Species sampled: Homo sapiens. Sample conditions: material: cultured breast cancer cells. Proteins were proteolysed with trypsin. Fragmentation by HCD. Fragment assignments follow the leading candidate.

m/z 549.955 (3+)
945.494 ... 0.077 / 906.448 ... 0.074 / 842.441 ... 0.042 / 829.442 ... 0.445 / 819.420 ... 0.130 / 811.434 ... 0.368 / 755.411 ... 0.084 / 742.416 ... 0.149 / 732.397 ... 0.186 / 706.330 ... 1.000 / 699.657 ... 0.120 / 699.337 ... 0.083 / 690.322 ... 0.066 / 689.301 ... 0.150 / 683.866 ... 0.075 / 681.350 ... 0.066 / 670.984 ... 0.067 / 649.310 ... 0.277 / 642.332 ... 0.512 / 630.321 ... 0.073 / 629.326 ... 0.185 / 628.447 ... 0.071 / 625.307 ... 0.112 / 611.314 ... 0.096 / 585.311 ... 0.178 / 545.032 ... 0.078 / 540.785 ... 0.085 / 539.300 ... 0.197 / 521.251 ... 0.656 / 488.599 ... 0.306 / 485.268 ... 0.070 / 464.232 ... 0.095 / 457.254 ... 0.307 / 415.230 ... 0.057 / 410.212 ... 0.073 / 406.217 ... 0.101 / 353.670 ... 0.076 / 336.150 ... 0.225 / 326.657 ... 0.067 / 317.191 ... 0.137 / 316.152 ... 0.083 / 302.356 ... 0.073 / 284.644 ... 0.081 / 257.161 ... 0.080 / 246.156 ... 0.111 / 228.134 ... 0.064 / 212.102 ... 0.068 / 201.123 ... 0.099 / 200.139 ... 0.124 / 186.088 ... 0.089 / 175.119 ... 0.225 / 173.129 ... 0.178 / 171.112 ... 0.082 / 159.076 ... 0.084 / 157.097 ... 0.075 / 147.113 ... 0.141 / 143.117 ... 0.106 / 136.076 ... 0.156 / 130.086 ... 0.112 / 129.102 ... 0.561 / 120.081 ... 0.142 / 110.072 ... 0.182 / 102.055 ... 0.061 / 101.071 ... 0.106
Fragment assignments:
706.330	y(7)
521.251	y(5)
642.332	y(7)-CH4SO
829.442	b(9)
811.434	b(9)-H2O
457.254	y(5)-CH4SO
649.310	y(6)
175.119	y(1)
629.326	b(7)
173.129	internal SL-CO
585.311	y(6)-CH4SO
689.301	y(7)-NH3
742.416	b(8)
120.081	b(3)-H2O 2+
317.191	y(3)
819.420	y(8)
200.139	b(2)
246.156	y(2)
101.071	immonium Q
143.117	internal GL-CO
406.217	b(9)-H2O 2+
201.123	internal SL
611.314	b(7)-H2O
464.232	y(4)
186.088	internal GQ
171.112	internal GL
257.161	b(3)
353.670	y(7) 2+
906.448	y(9)
410.212	y(8) 2+
485.268	b(5)
415.230	b(9) 2+
Ranked matches:
1. AKGLDGSLSIGQGM(ox)AAR (prob. 0.99)
Elemental formula: C67H118N22O24S
Monoisotopic mass: 1646.8410 Da
Intensity explained: 63%
Bonds covered: 13 of 16
Protein: Cyclin-dependent kinase-like 5 (CDKL5, O76039)
Location: 622-638
Species: Homo sapiens
Observed mass: 1646.843 Da
Order taken from the database: A1-K2, L4-D5, G6-S7